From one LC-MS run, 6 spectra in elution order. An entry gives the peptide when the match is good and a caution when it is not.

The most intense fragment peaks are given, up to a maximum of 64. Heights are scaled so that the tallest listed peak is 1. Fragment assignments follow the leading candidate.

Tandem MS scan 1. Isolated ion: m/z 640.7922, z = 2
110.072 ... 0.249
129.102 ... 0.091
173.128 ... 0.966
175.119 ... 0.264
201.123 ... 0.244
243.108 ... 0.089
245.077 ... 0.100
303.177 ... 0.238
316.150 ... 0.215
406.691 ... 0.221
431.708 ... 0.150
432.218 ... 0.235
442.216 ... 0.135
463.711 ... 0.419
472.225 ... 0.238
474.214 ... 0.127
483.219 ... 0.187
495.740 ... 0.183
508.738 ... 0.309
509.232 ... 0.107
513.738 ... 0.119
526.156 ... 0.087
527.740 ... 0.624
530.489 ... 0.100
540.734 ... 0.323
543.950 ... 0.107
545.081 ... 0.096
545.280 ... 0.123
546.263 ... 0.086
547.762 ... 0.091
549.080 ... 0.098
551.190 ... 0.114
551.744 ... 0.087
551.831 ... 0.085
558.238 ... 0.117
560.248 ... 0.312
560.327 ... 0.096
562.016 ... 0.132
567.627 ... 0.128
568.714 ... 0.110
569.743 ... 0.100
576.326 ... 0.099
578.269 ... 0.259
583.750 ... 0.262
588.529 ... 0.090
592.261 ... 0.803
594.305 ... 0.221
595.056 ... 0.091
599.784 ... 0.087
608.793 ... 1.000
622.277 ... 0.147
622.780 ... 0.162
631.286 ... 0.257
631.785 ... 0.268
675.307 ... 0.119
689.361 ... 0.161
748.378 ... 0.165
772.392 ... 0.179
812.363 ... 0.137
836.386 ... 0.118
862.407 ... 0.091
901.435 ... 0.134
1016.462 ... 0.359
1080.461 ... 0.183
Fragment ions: y1 +R at 175.119; y2 +Q at 303.177; y3 +Q[Deamidated] at 432.218; y5 +EK at 689.361; y6 +M[Oxidation] at 836.386; y7^2+ +E at 483.219; y8 +D at 1080.461; y8^2+ at 540.734; b2 +SL at 201.123; b3 +D at 316.150; y6-64 at 772.392; y7-64 at 901.435; y7-18^2+ at 474.214; y8-64 at 1016.462; y8-64^2+ at 508.738; a2 at 173.128; precursor-64^2+ at 608.793; precursor-18^2+ at 631.785
Top candidate: SLDEM[Oxidation]EKQ[Deamidated]QR [0.90] or SLDEM[Oxidation]EKQQ[Deamidated]R [0.05]
Same sequence; the site is what is uncertain.
PTMs: oxidation on M5 and deamidation on Q8
Formula: C50H85N15O22S
Explained intensity: 41%
Observed mass: 1279.570 Da

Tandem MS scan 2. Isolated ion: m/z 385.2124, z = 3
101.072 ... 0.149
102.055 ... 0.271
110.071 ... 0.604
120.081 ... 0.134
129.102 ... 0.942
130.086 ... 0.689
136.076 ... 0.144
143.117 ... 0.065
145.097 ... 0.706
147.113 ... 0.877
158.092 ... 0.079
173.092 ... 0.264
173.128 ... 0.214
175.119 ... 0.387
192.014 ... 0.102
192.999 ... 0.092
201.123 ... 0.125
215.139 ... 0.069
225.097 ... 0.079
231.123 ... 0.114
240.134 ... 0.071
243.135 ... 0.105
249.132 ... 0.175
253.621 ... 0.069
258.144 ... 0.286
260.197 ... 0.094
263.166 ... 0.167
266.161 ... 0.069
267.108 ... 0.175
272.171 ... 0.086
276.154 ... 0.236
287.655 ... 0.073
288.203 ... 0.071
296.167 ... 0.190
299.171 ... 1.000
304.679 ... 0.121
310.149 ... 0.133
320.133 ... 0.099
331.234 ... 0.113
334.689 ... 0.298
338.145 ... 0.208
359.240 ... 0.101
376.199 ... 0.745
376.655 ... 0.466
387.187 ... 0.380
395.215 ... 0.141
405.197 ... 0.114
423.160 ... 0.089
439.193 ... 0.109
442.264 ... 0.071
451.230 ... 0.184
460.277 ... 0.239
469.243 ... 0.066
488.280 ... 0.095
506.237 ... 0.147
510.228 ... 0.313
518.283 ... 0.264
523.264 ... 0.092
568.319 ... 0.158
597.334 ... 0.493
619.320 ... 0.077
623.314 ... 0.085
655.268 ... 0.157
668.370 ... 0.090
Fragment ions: y1 +K at 147.113; y2 +E at 276.154; y3 +E at 405.197; y4 +L at 518.283; b2 +KH at 266.161; b4 +Q[Deamidated]Q at 523.264; y1-18 at 129.102; y1-17 at 130.086; y2-18 at 258.144; y3-18 at 387.187; b2-17 at 249.132; b4-17 at 506.237; b4-17^2+ at 253.621; b5-17 at 619.320; imm. Q at 101.072; imm. E at 102.055; imm. H at 110.071
Top candidate: KHQ[Deamidated]QLLEEK [0.60] or KHQQ[Deamidated]LLEEK [0.40]
Same sequence; the site is what is uncertain.
Observed mass: 1152.615 Da

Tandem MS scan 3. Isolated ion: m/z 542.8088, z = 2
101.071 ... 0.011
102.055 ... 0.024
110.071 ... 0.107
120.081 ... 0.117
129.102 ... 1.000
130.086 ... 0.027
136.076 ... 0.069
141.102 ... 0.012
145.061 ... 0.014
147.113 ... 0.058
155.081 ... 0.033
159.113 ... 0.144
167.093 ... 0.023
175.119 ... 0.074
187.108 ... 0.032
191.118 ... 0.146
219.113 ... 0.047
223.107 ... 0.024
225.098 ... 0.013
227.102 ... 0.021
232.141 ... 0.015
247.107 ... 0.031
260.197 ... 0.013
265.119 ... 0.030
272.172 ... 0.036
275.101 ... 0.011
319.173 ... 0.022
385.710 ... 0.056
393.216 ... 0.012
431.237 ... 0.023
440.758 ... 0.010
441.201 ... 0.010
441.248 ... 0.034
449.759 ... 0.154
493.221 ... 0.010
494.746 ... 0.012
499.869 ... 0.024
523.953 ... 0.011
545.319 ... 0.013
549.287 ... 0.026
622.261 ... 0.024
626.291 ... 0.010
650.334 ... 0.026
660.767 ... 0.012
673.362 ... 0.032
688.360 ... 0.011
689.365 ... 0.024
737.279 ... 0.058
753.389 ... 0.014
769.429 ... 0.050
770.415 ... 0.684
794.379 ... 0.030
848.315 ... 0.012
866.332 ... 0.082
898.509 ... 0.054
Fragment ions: y1 +R at 175.119; y2 +G at 232.141; y4 +AQ at 431.237; y6 +Q[Deamidated]L at 673.362; y7 +P at 770.415; y7^2+ at 385.710; y8 +K at 898.509; y8^2+ at 449.759; b2 +SV at 187.108; y7-17 at 753.389; y8-17^2+ at 441.248; a2 at 159.113; imm. Q at 101.071
Top candidate: SVKPQ[Deamidated]LAQGR [0.85] or SVKPQLAQ[Deamidated]GR [0.10]
Same sequence; the site is what is uncertain.
PTMs: deamidation on Q5
Formula: C46H81N15O15
Explained intensity: 36%
Observed mass: 1083.603 Da

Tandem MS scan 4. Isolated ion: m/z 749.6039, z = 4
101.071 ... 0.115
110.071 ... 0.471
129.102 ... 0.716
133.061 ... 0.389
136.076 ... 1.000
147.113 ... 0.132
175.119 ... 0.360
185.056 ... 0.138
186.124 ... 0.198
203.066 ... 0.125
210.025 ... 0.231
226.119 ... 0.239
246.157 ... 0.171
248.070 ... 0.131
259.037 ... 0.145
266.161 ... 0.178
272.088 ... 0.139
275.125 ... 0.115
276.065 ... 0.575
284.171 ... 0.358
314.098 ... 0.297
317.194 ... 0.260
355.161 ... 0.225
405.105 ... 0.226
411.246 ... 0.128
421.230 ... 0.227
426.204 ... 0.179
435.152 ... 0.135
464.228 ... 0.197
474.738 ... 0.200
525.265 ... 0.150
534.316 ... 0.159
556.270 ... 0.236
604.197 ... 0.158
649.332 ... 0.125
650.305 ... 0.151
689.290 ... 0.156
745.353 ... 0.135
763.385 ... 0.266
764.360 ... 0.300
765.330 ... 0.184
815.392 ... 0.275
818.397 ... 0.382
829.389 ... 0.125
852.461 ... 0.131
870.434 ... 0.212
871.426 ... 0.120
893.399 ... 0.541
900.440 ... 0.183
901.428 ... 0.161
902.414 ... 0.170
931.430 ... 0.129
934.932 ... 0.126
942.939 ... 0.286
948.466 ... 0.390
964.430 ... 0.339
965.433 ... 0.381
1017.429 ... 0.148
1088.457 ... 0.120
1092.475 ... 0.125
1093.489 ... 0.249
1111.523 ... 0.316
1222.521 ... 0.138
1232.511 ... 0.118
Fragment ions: y1 +K at 147.113; y2 +H at 284.171; y3 +H at 421.230; y4 +I at 534.316; y5 +D at 649.332; y6 +N at 763.385; y8 +GQ at 948.466; y8^2+ at 474.738; y9 +Y at 1111.523; y9^2+ at 556.270; y14^2+ at 818.397; y23^3+ at 815.392; b2 +N[Deamidated]S at 203.066; b6 at 689.290; b9 +GGV at 902.414; b10 +D at 1017.429; b11 +A at 1088.457; b13 +SG at 1232.511; b18^2+ at 893.399; b19^2+ +V at 942.939; y1-18 at 129.102; y2-18 at 266.161; y8-17 at 931.430; b2-18 at 185.056; b3-18 at 272.088; b4-18 at 435.152; precursor-17^4+ at 745.353; int. GK at 186.124; int. PQ at 226.119; int. HH at 275.125; int. PQE at 355.161; int. PQEAV at 525.265; imm. Q at 101.071; imm. H at 110.071; imm. Y at 136.076
Top candidate: N[Deamidated]SSYVHGGVDASGKPQEAVYGQNDIHHK [0.99]
PTMs: deamidation on N1
Formula: C128H191N39O45
Explained intensity: 58%
Observed mass: 2994.386 Da

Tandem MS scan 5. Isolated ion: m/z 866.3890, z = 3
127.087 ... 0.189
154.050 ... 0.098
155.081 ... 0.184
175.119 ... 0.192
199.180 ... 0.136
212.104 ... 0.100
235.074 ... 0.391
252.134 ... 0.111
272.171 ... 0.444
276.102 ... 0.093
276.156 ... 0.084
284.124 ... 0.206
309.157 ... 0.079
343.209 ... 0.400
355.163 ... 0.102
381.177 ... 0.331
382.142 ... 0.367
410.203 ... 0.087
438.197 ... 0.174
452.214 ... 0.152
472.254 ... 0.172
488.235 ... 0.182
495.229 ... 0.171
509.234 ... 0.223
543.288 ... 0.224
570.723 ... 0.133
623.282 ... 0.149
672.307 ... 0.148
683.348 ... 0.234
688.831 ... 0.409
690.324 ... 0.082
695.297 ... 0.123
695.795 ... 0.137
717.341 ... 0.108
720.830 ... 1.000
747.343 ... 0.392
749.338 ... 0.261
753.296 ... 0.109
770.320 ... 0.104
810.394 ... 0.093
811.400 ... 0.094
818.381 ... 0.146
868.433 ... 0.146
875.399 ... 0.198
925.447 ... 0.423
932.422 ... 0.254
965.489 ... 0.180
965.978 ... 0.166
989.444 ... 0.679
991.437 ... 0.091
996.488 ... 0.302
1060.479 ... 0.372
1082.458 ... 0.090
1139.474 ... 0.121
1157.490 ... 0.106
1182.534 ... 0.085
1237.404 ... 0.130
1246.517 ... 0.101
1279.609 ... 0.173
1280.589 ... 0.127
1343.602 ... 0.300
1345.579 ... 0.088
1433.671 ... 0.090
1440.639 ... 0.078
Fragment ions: y1 +R at 175.119; y2 +P at 272.171; y3 +A at 343.209; y4 +E at 472.254; y5 +A at 543.288; y6 +M[Oxidation] at 690.324; y7 +G at 747.343; y8 +A at 818.381; y9 +G at 875.399; y10 +G at 932.422; y11 +G at 989.444; y11^2+ at 495.229; y12 +A at 1060.479; y15 +PGE at 1343.602; y15^2+ at 672.307; y16 +P at 1440.639; y16^2+ at 720.830; y17^2+ +G at 749.338; b6 at 770.320; b11 at 1157.490; y7-64 at 683.348; y9-64 at 811.400; y11-64 at 925.447; y12-64 at 996.488; y15-64 at 1279.609; y16-64^2+ at 688.831; y17-64 at 1433.671; y17-64^2+ at 717.341; b6-17 at 753.296; b10-18 at 1082.458; b11-18 at 1139.474; int. GP-28 at 127.087; int. GP at 155.081; int. GPP at 252.134; int. AGM[Oxidation] at 276.102; int. PGE at 284.124; int. GPPG at 309.157; int. PGEA at 355.163; int. PPGE at 381.177; int. PPGEA at 452.214; int. PPGEAG at 509.234
Top candidate: SMFLQM[Dioxidation]GTTAGPPGEAGGGAGM[Oxidation]AEAPR [0.55] or SM[Dioxidation]FLQMGTTAGPPGEAGGGAGM[Oxidation]AEAPR [0.30]
Same sequence; the site is what is uncertain.
Observed mass: 2596.145 Da

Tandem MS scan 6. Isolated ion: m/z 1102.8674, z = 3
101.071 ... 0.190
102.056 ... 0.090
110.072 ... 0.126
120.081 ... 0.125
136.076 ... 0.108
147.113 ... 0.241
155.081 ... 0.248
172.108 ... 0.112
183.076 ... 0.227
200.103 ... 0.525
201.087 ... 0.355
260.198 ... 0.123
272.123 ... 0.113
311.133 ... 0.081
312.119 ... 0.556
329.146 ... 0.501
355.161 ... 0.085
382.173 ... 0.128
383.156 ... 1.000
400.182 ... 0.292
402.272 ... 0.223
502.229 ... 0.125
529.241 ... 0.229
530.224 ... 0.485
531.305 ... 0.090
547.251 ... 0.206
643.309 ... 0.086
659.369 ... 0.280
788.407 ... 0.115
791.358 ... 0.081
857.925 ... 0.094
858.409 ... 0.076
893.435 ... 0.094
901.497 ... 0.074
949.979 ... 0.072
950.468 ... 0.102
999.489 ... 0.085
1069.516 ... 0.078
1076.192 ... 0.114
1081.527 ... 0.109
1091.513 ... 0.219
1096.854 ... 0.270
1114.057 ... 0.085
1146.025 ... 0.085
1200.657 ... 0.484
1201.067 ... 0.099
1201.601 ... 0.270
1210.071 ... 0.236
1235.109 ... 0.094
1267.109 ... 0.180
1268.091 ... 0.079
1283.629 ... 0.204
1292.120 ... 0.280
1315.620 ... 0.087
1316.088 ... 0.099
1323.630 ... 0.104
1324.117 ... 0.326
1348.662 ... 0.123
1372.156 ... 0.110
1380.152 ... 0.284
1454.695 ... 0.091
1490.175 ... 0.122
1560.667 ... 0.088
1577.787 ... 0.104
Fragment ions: y1 +K at 147.113; y2 +I at 260.198; y4 +AA at 402.272; y5 +E at 531.305; y7 +GA at 659.369; y8 +E at 788.407; y9 +L at 901.497; y12 +PTT at 1200.657; y15 +TEM[Oxidation] at 1577.787; y16^2+ +H at 857.925; y17^2+ +A at 893.435; y18^2+ +L at 949.979; y23^2+ at 1267.109; y24^2+ +N at 1324.117; b2 +QA at 200.103; b3 +E at 329.146; b4 +A at 400.182; b5 +F at 547.251; y22-17^2+ at 1201.067; y23-64^2+ at 1235.109; y25-17^2+ at 1372.156; b2-17 at 183.076; b3-18 at 311.133; b3-17 at 312.119; b4-18 at 382.173; b4-17 at 383.156; b5-18 at 529.241; b5-17 at 530.224; b6-17 at 643.309; b23-18^2+ at 1315.620; b23-17^2+ at 1316.088; a1 at 101.071; a2 at 172.108; precursor-64^3+ at 1081.527; precursor-18^3+ at 1096.854; int. AE at 201.087; int. AEA at 272.123; imm. E at 102.056; imm. H at 110.072; imm. F at 120.081; imm. Y at 136.076
Top candidate: QAEAFLNN[Deamidated]QEYVLAHTEM[Oxidation]PTTLEGAEAAIK [0.55] or QAEAFLNNQ[Deamidated]EYVLAHTEM[Oxidation]PTTLEGAEAAIK [0.30]
Same sequence; the site is what is uncertain.
Observed mass: 3305.580 Da

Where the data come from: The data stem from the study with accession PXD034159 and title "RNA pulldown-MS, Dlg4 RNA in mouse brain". Taxonomy: Mus musculus. Sample details: material: brain lysate; extract: RNA pulldown eluate (biotin elution). The proteins had been digested by trypsin. Which instrument? Q Exactive HF.